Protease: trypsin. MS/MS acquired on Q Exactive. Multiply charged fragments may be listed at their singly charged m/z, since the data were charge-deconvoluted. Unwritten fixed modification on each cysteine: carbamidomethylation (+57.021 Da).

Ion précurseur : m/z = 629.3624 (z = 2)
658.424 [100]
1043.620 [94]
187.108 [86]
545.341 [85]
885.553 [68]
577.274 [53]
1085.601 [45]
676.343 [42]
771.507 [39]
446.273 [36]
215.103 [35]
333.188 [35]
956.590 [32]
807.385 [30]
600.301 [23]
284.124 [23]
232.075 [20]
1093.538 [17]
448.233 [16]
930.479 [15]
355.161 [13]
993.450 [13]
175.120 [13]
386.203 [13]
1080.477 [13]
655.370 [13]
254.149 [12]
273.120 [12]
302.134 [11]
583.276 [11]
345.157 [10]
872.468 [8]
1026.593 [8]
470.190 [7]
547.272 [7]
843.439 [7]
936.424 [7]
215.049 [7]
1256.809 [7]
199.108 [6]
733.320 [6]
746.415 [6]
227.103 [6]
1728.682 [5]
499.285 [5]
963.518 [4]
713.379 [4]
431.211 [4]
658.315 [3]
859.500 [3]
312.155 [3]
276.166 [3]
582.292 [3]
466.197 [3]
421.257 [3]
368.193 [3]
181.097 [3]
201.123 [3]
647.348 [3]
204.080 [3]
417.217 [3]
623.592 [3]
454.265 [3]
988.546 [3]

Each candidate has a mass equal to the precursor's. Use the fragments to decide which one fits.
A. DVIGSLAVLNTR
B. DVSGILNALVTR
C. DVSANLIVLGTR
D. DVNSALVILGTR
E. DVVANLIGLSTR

(C)

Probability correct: 99%
Matched peaks:
  175.120 y1 +R
  276.166 y2 +T
  333.188 y3 +G
  446.273 y4 +L
  545.341 y5 +V
  658.424 y6 +I
  771.507 y7 +L
  885.553 y8 +N
  956.590 y9 +A
  1043.620 y10 +S
  215.103 b2 +DV
  302.134 b3 +S
  600.301 b6 +ANL
  713.379 b7 +I
  1026.593 y10-NH3
  284.124 b3-H2O
  355.161 b4-H2O
  470.190 b5-NH3
  582.292 b6-H2O
  583.276 b6-NH3
  187.108 a2
  273.120 internal-SAN
  386.203 internal-SANL